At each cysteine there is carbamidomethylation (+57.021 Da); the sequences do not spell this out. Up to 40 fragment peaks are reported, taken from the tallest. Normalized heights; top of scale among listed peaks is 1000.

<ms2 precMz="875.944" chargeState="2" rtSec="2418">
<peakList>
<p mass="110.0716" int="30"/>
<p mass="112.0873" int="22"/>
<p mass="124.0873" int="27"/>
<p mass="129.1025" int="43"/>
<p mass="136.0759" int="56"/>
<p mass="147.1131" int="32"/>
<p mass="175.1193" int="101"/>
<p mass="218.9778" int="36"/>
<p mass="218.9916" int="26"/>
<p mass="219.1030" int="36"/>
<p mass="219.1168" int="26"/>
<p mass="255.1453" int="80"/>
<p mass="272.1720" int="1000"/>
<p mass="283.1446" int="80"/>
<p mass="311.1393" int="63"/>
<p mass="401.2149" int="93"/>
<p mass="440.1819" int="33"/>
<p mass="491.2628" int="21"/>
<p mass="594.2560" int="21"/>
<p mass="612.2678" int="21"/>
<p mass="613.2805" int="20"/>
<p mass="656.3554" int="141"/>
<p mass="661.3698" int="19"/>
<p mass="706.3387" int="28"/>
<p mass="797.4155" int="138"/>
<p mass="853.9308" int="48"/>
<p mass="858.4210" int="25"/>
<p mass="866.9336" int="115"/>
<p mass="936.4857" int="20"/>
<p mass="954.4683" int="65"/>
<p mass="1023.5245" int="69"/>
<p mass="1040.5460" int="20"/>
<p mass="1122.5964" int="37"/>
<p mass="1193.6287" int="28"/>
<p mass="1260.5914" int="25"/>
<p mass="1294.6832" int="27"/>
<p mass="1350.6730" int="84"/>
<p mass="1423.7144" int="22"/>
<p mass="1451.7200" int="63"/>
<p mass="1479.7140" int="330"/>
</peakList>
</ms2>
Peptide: YFETAVSRPGLEEPR - 0.99
Mods: none
Elemental formula: C78H119N21O25
Explained intensity: 86%
Bonds covered: 8 of 14
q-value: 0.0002
Protein: H-2 class I histocompatibility antigen, D-B alpha chain (H2-D1, P01899)
Location: 31-45
Residues the ladder does not order: Y1-F2, T4-A5, S7-R8, P9-E12
Peak labels: y1 = 175.1193 | y2 = 272.1720 | y3 = 401.2149 | y7 = 797.4155 | y9 = 1040.5460 | y12²⁺ = 656.3554 | b2 = 311.1393 | b3 = 440.1819 | b5 = 612.2678 | b8 = 954.4683 | b12 = 1350.6730 | b13 = 1479.7140 | y2-NH3 = 255.1453 | y8-NH3 = 936.4857 | y9-NH3 = 1023.5245 | y10-NH3 = 1122.5964 | y11-NH3 = 1193.6287 | y12-NH3 = 1294.6832 | y13-NH3 = 1423.7144 | b5-H2O = 594.2560 | a2 = 283.1446 | a13 = 1451.7200 | parent-H2O²⁺ = 866.9336 | immonium R-NH3 = 112.0873 | immonium Y = 136.0759

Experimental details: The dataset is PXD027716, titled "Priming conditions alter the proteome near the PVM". The sample is from Mus musculus. Digestion enzyme: trypsin. MS/MS on Q Exactive HF, fragmentation by HCD.